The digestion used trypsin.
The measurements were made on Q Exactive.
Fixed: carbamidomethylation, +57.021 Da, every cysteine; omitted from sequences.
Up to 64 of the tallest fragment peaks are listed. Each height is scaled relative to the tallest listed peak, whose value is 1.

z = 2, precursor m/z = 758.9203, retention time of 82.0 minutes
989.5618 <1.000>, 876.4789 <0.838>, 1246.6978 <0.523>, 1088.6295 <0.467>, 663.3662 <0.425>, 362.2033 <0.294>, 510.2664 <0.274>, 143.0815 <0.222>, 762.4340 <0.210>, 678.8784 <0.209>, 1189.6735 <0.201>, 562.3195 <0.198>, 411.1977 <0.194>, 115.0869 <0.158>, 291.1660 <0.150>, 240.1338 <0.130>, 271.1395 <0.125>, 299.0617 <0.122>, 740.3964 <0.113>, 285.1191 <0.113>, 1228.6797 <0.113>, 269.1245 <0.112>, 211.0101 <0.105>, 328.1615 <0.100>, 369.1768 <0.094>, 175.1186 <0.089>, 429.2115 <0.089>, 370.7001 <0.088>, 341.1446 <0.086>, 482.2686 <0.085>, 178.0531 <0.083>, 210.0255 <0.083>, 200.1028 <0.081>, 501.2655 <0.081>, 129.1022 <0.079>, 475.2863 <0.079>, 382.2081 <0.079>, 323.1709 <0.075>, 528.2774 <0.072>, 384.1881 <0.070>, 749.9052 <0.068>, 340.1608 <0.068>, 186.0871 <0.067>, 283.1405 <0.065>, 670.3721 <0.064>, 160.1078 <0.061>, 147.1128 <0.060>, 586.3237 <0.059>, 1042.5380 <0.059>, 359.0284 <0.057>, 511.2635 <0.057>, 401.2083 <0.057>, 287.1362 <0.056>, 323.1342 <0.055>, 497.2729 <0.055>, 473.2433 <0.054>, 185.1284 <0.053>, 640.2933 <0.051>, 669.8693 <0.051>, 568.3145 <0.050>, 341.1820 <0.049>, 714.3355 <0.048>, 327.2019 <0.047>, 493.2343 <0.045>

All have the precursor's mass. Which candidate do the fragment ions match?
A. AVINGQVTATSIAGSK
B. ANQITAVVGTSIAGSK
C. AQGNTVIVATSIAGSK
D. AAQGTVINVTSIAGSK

Answer: D
b and y ion matches: 7 for A, 10 for B, 8 for C and 17 for D.

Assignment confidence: confident
Peak identities: y10 at 989.56; y9 at 876.48; y13 at 1246.70; y11 at 1088.63; y7 at 663.37; y4 at 362.20; b6-H2O at 510.27; b2 at 143.08; y8 at 762.43; y14-H2O^2 at 678.88; y12 at 1189.67; y6 at 562.32; b5-H2O at 411.20; a2 at 115.09; y3 at 291.17; b3 at 271.14; y13-H2O at 1228.68; int. QGT-H2O at 269.12; b4 at 328.16; b5 at 429.21; int. AQ at 200.10; y1-H2O at 129.10; y5 at 475.29; b6 at 528.28; int. QG at 186.09; y1 at 147.11; int. QGT at 287.14; int. IA at 185.13; int. VIN at 327.20